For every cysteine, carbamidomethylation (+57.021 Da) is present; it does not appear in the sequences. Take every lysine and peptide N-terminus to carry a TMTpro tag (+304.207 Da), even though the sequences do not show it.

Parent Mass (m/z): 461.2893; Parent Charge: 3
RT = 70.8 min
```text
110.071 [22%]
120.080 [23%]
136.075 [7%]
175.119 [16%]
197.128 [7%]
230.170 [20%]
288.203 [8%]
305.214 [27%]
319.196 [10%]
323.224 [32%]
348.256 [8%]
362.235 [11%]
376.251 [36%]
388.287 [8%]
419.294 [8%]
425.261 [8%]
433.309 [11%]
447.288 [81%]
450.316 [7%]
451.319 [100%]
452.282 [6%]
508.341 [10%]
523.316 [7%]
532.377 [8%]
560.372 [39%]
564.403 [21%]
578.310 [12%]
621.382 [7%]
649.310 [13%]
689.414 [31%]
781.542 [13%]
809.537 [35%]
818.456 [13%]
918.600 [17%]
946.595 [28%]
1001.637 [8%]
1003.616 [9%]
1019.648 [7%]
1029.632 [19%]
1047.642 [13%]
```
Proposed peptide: AAIEELK - likely, 70%; or AAIEEIK - long shot, 30%
Precursor neutral mass: 1380.846 Da
Marked peaks, taking the likeliest candidate: 451.319 = y1 | 564.403 = y2 | 376.251 = b1 | 447.288 = b2 | 560.372 = b3 | 689.414 = b4 | 818.456 = b5 | 433.309 = y1-H2O | 348.256 = a1 | 419.294 = a2 | 532.377 = a3 | 305.214 = tag ion

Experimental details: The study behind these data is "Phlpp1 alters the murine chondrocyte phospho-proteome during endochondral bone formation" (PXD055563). Derived from Mus musculus. The sample was digested using trypsin. Measurements were performed with Orbitrap Fusion Lumos as the instrument.